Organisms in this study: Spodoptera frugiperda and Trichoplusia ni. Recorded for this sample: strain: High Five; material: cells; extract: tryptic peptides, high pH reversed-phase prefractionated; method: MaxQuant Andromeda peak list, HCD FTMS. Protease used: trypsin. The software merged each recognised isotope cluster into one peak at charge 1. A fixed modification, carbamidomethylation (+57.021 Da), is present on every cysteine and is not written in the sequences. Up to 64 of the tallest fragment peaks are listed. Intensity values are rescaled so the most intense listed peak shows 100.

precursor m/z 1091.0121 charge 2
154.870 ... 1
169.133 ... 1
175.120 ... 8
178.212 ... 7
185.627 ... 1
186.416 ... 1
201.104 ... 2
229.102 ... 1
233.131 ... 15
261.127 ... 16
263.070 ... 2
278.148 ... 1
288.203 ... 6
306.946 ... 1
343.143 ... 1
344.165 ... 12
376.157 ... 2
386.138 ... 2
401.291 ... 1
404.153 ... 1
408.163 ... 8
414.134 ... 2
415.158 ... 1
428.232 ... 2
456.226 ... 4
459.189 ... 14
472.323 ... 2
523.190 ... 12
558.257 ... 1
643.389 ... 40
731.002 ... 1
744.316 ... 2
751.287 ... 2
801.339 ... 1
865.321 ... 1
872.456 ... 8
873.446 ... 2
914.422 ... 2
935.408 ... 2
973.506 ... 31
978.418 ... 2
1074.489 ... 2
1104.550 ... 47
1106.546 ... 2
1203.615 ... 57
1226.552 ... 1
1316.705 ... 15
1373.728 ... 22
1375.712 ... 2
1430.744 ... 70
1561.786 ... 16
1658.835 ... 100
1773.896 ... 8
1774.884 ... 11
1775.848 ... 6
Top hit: M(ox)LM(ox)DPMGGIVMTNDGNAILR
Est. probability: 0.99
Modified residues: oxidation on M1 and oxidation on M3; Elemental formula: C89H153N25O30S4; Calculated mass: 2180.0098 Da; Precursor mass error: -0.1 ppm; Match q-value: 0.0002; Observed mass: 2180.010 Da; Stretches of unproven order: M1-L2, N13-D14, G15-N16
Fragment ions: 175.120 (y_1), 201.104 (internal PM-CO), 229.102 (internal PM), 233.131 (a_2), 261.127 (b_2), 263.070 (internal M(ox)D), 288.203 (y_2), 343.143 (internal PMGG), 344.165 (b_3-CH4SO), 376.157 (internal LM(ox)D), 401.291 (y_3), 408.163 (b_3), 456.226 (internal PMGGI), 459.189 (b_4-CH4SO), 472.323 (y_4), 523.190 (b_4), 643.389 (y_6), 751.287 (b_6), 865.321 (b_8), 872.456 (y_8), 973.506 (y_9), 978.418 (b_9), 1104.550 (y_10), 1203.615 (y_11), 1316.705 (y_12), 1373.728 (y_13), 1430.744 (y_14), 1561.786 (y_15), 1658.835 (y_16)